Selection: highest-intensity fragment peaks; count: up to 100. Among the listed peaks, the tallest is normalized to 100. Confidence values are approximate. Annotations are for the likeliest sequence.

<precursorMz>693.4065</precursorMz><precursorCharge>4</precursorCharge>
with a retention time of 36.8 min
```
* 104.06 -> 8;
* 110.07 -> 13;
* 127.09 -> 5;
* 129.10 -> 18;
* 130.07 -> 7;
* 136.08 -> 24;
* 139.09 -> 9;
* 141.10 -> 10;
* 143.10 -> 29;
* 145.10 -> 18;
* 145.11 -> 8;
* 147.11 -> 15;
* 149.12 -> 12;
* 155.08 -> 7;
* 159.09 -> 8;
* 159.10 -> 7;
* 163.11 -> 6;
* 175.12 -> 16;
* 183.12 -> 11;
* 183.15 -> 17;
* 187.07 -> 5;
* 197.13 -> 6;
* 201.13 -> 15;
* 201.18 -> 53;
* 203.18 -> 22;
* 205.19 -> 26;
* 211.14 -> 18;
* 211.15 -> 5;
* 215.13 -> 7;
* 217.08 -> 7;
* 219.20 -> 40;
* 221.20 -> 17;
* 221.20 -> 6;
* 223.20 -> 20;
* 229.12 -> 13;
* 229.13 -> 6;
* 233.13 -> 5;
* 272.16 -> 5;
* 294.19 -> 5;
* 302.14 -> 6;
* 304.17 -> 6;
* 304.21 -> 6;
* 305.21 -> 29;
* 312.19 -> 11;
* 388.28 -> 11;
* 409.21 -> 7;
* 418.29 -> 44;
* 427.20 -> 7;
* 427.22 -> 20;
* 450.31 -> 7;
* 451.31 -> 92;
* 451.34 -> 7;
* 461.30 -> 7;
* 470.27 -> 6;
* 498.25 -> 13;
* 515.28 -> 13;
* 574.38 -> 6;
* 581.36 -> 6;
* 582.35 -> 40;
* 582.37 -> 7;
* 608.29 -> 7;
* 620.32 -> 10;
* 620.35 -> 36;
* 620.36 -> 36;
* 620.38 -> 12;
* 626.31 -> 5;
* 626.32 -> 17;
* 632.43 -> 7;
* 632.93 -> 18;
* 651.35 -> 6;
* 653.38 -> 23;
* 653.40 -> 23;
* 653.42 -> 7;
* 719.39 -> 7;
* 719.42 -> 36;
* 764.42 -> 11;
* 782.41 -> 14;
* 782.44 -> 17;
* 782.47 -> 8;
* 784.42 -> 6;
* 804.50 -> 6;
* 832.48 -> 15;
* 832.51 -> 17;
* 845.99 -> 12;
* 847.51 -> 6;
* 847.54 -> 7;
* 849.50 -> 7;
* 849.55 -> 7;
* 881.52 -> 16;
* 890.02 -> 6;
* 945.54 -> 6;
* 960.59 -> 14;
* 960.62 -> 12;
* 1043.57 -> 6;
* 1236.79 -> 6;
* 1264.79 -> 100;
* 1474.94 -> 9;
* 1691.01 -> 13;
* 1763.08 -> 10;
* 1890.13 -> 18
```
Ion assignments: 451.31 y1; 582.35 y2; 653.40 y3; 782.44 y4; 881.52 y5; 418.29 b1; 620.36 b3; 719.42 b4; 832.51 b5; 1264.79 b6; 1474.94 b8; 1691.01 b10; 1890.13 b12; 764.42 y4-18; 312.19 int PLT; 427.22 int PLTD; 498.25 int PLTDA; 104.06 imm. M; 305.21 intact tag
Sequence: (+304.21)-LSDVLK(+304.21)PLTDAQVEAMK(+304.21)
ID confidence: near certain, 99%
Mods: an iTRAQ 8-plex tag on the N-terminus, an iTRAQ 8-plex tag on K6 and an iTRAQ 8-plex tag on K17 | Chemical formula: C102[13C]21H212N29[15N]3O36S | Monoisotopic mass: 2769.6078 Da | Intensity explained: 37% | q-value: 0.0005 | Protein's organism: Felis catus | Observed mass: 2769.597 Da | Order not shown by the fragments: S2-D3, P7-L8, T9-D10, A11-Q12

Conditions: The analysed material came from Felis catus. Digestion of the proteins employed trypsin. Spectra were acquired on TripleTOF 5600.